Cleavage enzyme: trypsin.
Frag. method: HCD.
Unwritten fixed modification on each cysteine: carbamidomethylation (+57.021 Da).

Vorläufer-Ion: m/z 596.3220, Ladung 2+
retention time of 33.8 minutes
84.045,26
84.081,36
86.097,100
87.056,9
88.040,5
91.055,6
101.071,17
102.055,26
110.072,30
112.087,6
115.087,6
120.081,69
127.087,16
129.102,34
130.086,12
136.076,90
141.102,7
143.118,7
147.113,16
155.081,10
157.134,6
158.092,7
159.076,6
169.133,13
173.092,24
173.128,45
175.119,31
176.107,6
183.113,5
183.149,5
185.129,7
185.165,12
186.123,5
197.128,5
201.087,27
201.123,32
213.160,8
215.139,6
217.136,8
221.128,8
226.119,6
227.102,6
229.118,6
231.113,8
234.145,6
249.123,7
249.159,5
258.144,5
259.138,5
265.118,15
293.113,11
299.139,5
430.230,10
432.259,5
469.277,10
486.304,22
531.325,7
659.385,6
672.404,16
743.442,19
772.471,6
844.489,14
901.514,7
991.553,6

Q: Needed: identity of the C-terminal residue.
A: R (arginine).

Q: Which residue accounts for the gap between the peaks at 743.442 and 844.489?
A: It works out to 101.047, which fits threonine (T) (residue mass 101.048).

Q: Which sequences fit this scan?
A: AEFTASVPLTR
Estimated confidence: confident

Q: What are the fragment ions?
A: y1 (175.119), y4 (486.304), y6 (672.404), y7 (743.442), y8 (844.489), y9 (991.553), b2 (201.087), y1-NH3 (158.092), y2-NH3 (259.138), y4-NH3 (469.277), a2 (173.092), internal ASV (258.144), E-H2O immonium (84.045), L/I immonium (86.097), E immonium (102.055), R-NH3 immonium (112.087), F immonium (120.081)
Further peaks fit a co-eluting peptide: YEELQVTVGR, 2+, precursor 597.31. Ions: b2 (293.113), y4 (432.259), y5 (531.325), y6 (659.385), y7 (772.471), y8 (901.514)